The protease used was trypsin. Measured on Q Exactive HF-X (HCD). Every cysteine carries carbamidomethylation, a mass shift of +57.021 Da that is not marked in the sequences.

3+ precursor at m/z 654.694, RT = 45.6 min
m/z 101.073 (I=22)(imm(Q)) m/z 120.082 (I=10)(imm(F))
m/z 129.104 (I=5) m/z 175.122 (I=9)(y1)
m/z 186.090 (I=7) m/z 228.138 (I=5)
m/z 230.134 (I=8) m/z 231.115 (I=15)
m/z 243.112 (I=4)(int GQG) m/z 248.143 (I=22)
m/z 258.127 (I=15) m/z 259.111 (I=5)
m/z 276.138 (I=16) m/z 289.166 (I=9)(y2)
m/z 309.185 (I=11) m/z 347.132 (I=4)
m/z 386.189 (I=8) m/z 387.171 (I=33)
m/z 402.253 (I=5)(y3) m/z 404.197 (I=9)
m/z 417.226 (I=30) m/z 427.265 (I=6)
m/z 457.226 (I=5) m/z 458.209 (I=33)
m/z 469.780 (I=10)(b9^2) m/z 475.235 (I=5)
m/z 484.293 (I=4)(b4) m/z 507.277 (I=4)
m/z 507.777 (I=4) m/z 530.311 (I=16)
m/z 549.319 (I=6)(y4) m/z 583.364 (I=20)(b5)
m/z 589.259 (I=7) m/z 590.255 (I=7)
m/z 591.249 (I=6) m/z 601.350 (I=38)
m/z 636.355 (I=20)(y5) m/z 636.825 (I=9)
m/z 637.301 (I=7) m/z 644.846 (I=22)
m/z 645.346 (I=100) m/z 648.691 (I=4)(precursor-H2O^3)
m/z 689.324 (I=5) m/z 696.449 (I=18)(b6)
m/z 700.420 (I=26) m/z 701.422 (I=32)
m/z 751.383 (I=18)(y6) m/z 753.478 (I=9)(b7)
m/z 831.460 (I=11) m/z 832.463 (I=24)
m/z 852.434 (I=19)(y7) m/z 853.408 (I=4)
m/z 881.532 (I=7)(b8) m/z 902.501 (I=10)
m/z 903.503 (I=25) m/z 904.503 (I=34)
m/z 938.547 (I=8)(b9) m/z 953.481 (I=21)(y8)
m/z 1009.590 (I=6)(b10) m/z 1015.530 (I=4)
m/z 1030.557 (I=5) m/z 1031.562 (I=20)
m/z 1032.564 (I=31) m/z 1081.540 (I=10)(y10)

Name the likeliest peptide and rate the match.
VRDIVLGQGATTDSFINR
Probability correct: 0.99
Further peaks fit a co-eluting peptide: QFQAMVAIGANR (2+), giving b2 276.138, b3 404.197, y4 417.226, b4 475.235, y5 530.311, y6 601.350, y7 700.420, y8 831.460, y9 902.501, y10 1030.557